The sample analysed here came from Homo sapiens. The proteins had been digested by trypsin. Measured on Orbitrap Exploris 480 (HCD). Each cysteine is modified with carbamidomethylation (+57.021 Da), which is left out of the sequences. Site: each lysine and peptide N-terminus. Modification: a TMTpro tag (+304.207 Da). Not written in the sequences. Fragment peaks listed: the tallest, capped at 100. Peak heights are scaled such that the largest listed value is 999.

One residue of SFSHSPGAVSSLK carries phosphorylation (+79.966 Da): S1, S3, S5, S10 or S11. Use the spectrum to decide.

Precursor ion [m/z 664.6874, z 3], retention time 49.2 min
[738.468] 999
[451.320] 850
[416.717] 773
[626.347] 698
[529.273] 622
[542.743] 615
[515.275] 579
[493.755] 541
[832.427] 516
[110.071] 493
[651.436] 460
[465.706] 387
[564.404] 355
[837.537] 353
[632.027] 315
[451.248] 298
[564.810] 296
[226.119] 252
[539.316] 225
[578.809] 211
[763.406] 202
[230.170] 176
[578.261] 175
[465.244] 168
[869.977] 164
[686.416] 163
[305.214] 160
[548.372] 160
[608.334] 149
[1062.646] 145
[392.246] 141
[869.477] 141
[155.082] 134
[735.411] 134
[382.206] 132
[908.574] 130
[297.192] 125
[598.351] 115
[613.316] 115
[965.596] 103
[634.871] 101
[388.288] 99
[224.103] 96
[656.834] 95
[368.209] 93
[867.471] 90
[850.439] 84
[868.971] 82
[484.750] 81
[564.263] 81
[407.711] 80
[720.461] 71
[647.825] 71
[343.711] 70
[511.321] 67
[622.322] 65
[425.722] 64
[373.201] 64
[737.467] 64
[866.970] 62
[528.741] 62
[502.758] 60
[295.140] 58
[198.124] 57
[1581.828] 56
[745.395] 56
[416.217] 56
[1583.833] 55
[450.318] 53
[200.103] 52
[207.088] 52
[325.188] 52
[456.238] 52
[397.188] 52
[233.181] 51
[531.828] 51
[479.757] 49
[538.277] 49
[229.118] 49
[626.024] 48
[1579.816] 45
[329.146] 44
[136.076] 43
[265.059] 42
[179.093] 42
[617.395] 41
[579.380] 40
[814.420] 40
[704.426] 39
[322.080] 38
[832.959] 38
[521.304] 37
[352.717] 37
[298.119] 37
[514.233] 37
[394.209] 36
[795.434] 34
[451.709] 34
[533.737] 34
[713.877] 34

The residue carrying it is S5: SFSHS(+79.97)PGAVSSLK. Take b4^2 at 382.206, b3 at 626.347 and b4 at 763.406: this evidence fits S5 and not S3. ion(s): b2 at 539.316, b3 at 626.347 and b4 at 763.406 | fits: S5 | does not fit: S1. Take b5^2 at 465.706, b7^2 at 542.743 and y4 at 738.468: this evidence fits S5 and not S10.

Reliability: high
Fragment annotation: y1 451.320, y2 564.404, y3 651.436, y4 738.468, y5 837.537, y6 908.574, y7 965.596, y8 1062.646, y8^2 531.828, y10^3 456.238, b1 392.246, b2 539.316, b3 626.347, b4 763.406, b4^2 382.206, b5^2 465.706, b6^2 514.233, b7^2 542.743, b8^2 578.261, y4-18 720.461, y10-98^2 634.871, b2-18 521.304, b3-18 608.334, b4-18 745.395, b4-18^2 373.201, b5-98 832.427, b5-98^2 416.717, b6-98^2 465.244, b7-98^2 493.755, b7-18^2 533.737, b8-98^2 529.273, b9-98^2 578.809, b10-98^2 622.322, a2 511.321, a3 598.351, a4 735.411, parent-98^3 632.027, int. PG 155.082, int. PGA 226.119, int. S(+79.97)P 265.059, int. S(+79.97)PG 322.080, int. PGAV 325.188, imm. H 110.071, intact tag 305.214